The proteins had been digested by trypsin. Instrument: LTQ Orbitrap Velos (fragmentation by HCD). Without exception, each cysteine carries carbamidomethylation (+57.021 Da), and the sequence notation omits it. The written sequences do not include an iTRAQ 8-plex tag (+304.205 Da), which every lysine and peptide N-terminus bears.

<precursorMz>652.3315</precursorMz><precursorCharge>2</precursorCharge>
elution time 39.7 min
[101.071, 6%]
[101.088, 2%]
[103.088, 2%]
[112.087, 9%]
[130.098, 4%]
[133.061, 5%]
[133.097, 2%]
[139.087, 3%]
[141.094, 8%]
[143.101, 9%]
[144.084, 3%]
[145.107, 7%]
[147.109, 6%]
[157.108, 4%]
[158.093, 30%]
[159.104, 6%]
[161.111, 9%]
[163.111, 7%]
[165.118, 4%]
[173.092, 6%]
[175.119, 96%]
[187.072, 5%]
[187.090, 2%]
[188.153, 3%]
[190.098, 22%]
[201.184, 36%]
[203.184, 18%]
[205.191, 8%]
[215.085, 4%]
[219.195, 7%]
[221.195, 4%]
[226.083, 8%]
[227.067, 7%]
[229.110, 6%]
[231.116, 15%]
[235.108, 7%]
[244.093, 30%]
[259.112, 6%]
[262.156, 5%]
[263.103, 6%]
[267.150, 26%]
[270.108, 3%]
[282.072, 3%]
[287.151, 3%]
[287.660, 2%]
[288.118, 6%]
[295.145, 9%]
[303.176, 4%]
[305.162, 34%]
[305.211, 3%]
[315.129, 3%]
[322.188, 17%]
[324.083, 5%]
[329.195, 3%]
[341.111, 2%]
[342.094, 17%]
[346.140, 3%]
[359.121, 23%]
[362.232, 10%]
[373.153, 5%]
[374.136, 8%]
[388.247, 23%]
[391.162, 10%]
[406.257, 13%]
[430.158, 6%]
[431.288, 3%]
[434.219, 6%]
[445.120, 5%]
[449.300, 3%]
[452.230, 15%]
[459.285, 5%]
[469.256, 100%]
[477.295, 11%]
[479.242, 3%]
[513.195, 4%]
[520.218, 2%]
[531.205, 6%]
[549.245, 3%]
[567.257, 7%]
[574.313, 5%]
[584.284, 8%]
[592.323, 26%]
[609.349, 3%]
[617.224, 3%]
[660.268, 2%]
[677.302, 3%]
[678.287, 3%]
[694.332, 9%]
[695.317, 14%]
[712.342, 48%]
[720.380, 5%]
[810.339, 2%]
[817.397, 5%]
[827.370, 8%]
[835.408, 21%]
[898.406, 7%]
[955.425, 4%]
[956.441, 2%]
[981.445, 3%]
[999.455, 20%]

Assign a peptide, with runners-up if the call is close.
* TADQDFFR 99%

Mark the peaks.
101.071 -> immonium Q, 112.087 -> immonium R-NH3, 157.108 -> y1-H2O, 158.093 -> y1-NH3, 175.119 -> y1, 187.072 -> AD internal, 235.108 -> DF-CO internal, 244.093 -> DQ internal, 263.103 -> DF internal, 267.150 -> FF-CO internal, 295.145 -> FF internal, 305.162 -> y2-NH3, 305.211 -> cleaved tag, 315.129 -> ADQ internal, 322.188 -> y2, 359.121 -> DQD internal, 391.162 -> QDF internal, 406.257 -> b1, 430.158 -> ADQD internal, 449.300 -> a2, 452.230 -> y3-NH3, 459.285 -> b2-H2O, 469.256 -> y3, 477.295 -> b2, 567.257 -> y4-NH3, 574.313 -> b3-H2O, 584.284 -> y4, 592.323 -> b3, 694.332 -> y5-H2O, 695.317 -> y5-NH3, 712.342 -> y5, 720.380 -> b4, 810.339 -> y6-NH3, 817.397 -> b5-H2O, 827.370 -> y6, 835.408 -> b5, 898.406 -> y7

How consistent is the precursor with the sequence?
The theoretical m/z is 652.3328, which gives an error of -2.0 ppm.

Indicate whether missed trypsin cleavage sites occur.
No site was missed.

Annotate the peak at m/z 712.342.
It is y5 at m/z 712.342: the last 5 residues (QDFFR), charge 1+.